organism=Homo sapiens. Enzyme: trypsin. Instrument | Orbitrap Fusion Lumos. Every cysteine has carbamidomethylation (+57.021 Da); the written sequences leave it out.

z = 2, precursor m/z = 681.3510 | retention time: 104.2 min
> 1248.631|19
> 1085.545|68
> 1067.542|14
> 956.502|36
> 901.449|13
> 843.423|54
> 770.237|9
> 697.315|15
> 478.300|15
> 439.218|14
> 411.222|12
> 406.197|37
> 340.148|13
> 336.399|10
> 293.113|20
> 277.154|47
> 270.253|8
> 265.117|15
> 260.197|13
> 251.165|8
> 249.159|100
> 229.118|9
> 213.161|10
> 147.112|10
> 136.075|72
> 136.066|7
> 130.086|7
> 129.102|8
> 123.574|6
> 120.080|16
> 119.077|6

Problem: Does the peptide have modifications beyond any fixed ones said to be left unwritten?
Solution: No modification to report.

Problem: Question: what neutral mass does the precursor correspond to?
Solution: The expression (m/z − 1.00728) × 2 evaluates to 1360.687 Da.

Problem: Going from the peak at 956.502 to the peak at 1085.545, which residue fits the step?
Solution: The distance between the peaks is 129.043, which fits the residue mass of glutamate (E), 129.043.

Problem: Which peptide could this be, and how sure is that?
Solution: IYEIYSDFALK
Chance of being right: 99%

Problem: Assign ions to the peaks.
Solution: a2 at 249.16, imm(Y) at 136.08, y9 at 1085.55, y7 at 843.42, b2 at 277.15, b3 at 406.20, y8 at 956.50, internal YE at 293.11, imm(F) at 120.08, y4 at 478.30, internal YE-CO at 265.12, y9-H2O at 1067.54, y2 at 260.20, y1 at 147.11, y1-H2O at 129.10, y1-NH3 at 130.09

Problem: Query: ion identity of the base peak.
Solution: mz=249.159; ion=a2; description=the first 2 residues (IY), charge 1+, minus CO

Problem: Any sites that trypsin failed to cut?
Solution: There are none.